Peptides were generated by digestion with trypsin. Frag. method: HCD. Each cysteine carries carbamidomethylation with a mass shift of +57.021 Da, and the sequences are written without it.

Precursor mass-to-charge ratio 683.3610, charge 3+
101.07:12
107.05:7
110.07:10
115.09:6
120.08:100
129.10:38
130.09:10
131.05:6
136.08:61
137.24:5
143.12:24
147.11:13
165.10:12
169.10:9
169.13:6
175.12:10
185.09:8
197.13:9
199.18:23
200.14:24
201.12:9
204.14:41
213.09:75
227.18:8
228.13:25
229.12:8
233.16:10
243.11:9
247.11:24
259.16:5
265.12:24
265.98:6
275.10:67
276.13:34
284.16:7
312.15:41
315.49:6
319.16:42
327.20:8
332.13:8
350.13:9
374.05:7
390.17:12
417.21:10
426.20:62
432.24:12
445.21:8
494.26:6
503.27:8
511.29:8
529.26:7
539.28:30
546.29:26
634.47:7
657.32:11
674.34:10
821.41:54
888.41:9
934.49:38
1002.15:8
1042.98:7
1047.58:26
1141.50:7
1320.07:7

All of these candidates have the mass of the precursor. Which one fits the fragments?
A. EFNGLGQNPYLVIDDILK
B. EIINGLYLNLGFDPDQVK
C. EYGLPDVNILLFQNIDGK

C

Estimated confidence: 99%
Identified fragments: 147.11 y(1), 204.14 y(2), 319.16 y(3), 432.24 y(4), 546.29 y(5), 674.34 y(6), 821.41 y(7), 934.49 y(8), 1047.58 y(9), 350.13 b(3), 888.41 b(8), 129.10 y(1)-18, 130.09 y(1)-17, 529.26 y(5)-17, 657.32 y(6)-17, 275.10 b(2)-18, 332.13 b(3)-18, 445.21 b(4)-18, 265.12 a(2), 185.09 PD-28 internal, 199.18 IL-28 internal, 200.14 NI-28 internal, 201.12 ID-28 internal, 213.09 PD internal, 227.18 IL internal, 228.13 NI internal, 229.12 ID internal, 243.11 QN internal, 276.13 FQ internal, 312.15 PDV internal, 327.20 VNI internal, 390.17 FQN internal, 426.20 PDVN internal, 539.28 PDVNI internal, 101.07 Q immonium, 120.08 F immonium, 136.08 Y immonium